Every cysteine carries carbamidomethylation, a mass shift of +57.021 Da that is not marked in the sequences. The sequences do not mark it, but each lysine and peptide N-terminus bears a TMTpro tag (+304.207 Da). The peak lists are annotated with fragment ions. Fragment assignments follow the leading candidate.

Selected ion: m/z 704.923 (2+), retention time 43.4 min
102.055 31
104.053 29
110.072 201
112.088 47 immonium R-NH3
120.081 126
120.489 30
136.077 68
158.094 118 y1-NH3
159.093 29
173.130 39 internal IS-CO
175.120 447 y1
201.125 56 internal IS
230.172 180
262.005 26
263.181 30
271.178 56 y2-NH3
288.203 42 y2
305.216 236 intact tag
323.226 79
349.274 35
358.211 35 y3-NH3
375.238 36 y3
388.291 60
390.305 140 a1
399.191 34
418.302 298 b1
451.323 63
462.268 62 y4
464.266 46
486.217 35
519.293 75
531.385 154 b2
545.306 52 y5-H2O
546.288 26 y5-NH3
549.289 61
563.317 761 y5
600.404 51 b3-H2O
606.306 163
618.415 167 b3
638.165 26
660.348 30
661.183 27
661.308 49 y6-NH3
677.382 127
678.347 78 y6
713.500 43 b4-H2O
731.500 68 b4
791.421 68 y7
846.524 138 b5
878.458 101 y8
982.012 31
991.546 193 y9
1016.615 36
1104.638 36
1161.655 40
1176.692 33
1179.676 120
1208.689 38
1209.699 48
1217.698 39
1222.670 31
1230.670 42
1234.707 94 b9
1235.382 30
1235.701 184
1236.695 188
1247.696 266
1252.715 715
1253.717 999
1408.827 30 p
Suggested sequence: IISIDTSSLR
Est. probability: 99%
Modified residues: only the fixed ones; Molecular formula: C55[13C]7H110N14[15N]2O20; Explained intensity: 45%; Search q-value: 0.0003; Species: Mus musculus; Precursor neutral mass: 1407.831 Da; Residues the ladder does not order: none

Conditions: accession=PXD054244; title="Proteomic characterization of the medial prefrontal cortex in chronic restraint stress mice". The sample derives from Mus musculus. The sample: material: medial prefrontal cortex. Proteolytic enzyme: trypsin. Mass spectrometer: Orbitrap Fusion Lumos.